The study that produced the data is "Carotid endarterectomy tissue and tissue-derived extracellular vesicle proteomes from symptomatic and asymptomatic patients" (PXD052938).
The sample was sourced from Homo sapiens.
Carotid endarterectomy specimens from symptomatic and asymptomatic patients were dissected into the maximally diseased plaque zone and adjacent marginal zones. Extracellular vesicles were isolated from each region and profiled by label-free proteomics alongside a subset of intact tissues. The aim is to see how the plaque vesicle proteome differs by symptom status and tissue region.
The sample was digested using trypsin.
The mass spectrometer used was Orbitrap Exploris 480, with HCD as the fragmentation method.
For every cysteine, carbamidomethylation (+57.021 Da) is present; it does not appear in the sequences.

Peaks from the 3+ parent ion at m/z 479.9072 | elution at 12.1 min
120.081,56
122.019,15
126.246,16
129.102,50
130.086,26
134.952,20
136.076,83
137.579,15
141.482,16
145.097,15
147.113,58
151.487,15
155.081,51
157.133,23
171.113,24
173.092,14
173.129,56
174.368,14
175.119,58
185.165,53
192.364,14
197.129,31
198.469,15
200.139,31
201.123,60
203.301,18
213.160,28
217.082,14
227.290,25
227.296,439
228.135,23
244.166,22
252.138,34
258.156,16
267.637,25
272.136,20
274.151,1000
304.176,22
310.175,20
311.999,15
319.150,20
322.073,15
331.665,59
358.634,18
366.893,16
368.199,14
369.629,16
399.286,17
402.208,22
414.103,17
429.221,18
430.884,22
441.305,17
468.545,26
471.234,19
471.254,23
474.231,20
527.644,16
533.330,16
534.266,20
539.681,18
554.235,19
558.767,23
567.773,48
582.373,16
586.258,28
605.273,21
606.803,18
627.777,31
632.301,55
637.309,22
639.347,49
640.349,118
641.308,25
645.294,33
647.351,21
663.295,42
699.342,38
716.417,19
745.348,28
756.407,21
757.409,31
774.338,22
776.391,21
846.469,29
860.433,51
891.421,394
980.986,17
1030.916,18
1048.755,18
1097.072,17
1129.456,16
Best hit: FRETLEDTRDR
Conf.: confident
Modified residues: none; Mass error: -0.7 ppm; Cleavages seen: 7 of 10; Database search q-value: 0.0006; From protein: Apolipoprotein B-100 (APOB, P04114); Location: 2512-2522; Taxon: Homo sapiens; Stretches of unproven order: E3-T4, T8-D10
Assignments:
- y4^2, 274.15
- b7, 891.42
- y5^2, 331.67
- y1, 175.12
- immonium F, 120.08
- b10^2, 632.30
- y9^2, 567.77
- y5-NH3, 645.29
- b4^2, 267.64
- y9-H2O^2, 558.77
- b2, 304.18
- y10^3, 430.88
- y6-NH3, 774.34
- y10-NH3^2, 637.31
- b5, 647.35
- b6, 776.39
- y2-H2O, 272.14
- precursor-NH3^3, 474.23
- b4, 534.27
- y3-NH3, 429.22
- int TR, 258.16
- int DT, 217.08